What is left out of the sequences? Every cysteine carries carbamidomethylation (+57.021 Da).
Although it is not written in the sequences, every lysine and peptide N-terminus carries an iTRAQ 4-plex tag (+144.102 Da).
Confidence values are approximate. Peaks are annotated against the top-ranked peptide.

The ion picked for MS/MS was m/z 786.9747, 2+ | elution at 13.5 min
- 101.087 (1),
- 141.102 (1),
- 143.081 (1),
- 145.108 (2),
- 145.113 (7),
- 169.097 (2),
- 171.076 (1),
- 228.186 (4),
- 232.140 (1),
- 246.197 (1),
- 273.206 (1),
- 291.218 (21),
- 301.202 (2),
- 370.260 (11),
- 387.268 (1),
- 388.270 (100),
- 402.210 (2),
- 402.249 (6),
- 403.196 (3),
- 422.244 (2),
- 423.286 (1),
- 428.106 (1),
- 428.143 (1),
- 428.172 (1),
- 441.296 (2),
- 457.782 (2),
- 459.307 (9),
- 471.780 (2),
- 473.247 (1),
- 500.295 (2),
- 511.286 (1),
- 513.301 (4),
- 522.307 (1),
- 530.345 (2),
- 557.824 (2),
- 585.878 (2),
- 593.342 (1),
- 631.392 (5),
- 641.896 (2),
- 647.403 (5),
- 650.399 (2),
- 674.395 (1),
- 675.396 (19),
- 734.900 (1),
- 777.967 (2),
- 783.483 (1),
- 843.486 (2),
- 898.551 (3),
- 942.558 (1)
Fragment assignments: y1 +K 291.22; y2 +P 388.27; y3 +A 459.31; y4 +A 530.35; y5 +T 631.39; y8 +PAV 898.55; y9++ +K 585.88; y10++ +E 650.40; b2 +EE 403.20; b3 +K 675.40; b5 +PA 843.49; b5++ 422.24; b6 +V 942.56; b6++ 471.78; b7++ +T 522.31; b8++ +A 557.82; b9++ +A 593.34; y1-H2O 273.21; y2-H2O 370.26; y3-H2O 441.30; y7-H2O 783.48; b7-H2O++ 513.30; a3 647.40; p-H2O++ 777.97; int. PA-CO 141.10; int. AA 143.08; int. PA 169.10; int. EK 402.25; int. PAVTAA 511.29
Top hit: EEKPAVTAAPK
Match confidence: very high, 99%
Mods: only the fixed ones
Calculated mass: 1571.9248 Da
Bond coverage: 9 of 10
Protein's organism: Homo sapiens
Precursor neutral mass: 1571.935 Da
Stretches of unproven order: P4-A5

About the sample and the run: Sample from Homo sapiens. Experimental condition: material: brain vessel tissue; groups in itraq mix: control and three intracranial aneurysm subgroups (pooled). The protease here was trypsin. The peptide ions were fragmented by HCD; the mass spectrometer was LTQ Orbitrap.